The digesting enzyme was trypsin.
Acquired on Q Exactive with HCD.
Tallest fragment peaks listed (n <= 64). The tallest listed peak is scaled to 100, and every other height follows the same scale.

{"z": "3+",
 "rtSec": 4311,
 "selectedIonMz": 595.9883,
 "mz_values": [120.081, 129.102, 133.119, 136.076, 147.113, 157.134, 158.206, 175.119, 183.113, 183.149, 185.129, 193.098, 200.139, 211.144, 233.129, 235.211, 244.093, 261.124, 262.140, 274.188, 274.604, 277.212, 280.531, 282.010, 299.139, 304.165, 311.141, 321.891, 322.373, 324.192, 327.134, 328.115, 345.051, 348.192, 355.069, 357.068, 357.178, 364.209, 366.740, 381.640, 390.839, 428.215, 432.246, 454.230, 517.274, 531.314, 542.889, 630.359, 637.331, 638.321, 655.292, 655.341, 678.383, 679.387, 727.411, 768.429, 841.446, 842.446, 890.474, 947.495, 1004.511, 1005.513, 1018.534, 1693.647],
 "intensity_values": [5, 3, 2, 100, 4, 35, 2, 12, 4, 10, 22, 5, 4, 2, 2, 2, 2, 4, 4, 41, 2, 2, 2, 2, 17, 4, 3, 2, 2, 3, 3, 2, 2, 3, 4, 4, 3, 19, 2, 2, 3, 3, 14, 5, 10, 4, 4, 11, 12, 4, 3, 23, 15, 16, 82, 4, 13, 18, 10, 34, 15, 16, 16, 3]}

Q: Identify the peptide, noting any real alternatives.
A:
1. QVLADGAIAGYPLQDVR: confident, 99%

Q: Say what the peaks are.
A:
mz,ion
175.12,y1+ +R
274.19,y2+ +V
517.27,y4+ +QD
630.36,y5+ +L
727.41,y6+ +P
364.21,y6++
890.47,y7+ +Y
947.50,y8+ +G
1018.53,y9+ +A
655.34,b7+
768.43,b8+ +I
324.19,b3-NH3+
637.33,b7-H2O+
638.32,b7-NH3+
200.14,a2+
183.15,int PL-CO
211.14,int PL
233.13,int YP-CO
244.09,int QD
261.12,int YP
357.18,int LQD
454.23,int PLQD
136.08,immonium Y
Probable second peptide in the scan: ALYYFVGIDK/2 at m/z 594.82, with y1+ 147.11, b2+ 185.13, y2+ 262.14, b3+ 348.19, y4+ 432.25, y5+ 531.31, y6+ 678.38, y7+ 841.45, y8+ 1004.51